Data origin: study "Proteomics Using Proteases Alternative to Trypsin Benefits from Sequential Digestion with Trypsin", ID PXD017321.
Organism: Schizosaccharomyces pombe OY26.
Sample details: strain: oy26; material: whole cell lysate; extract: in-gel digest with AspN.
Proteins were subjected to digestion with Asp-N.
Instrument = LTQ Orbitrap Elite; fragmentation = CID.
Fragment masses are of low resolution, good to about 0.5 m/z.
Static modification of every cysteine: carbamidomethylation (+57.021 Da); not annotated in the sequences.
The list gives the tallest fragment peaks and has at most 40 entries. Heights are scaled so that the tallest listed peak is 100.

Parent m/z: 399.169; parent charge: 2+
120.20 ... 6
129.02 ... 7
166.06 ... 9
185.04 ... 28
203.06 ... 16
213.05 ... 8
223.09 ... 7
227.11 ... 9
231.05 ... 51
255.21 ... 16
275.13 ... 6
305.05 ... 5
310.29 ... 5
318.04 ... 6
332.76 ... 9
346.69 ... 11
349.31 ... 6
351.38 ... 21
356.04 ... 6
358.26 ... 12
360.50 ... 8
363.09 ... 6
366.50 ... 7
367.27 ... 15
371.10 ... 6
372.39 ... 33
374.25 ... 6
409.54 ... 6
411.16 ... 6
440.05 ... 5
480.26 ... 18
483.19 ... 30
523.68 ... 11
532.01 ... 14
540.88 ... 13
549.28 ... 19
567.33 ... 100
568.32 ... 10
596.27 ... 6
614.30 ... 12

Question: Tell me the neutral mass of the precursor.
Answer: (m/z − 1.00728) × 2 = 796.323 Da.

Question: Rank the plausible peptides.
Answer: DDSEKGF
Assignment confidence: confident

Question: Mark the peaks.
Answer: 166.06 (y1+) | 223.09 (y2+) | 480.26 (y4+) | 567.33 (y5+) | 231.05 (b2+) | 318.04 (b3+) | 549.28 (y5-H2O+) | 332.76 (y6-H2O++) | 213.05 (b2-H2O+) | 614.30 (b6-H2O+) | 203.06 (a2+) | 120.20 (imm F) | 568.32 (y5+ iso1)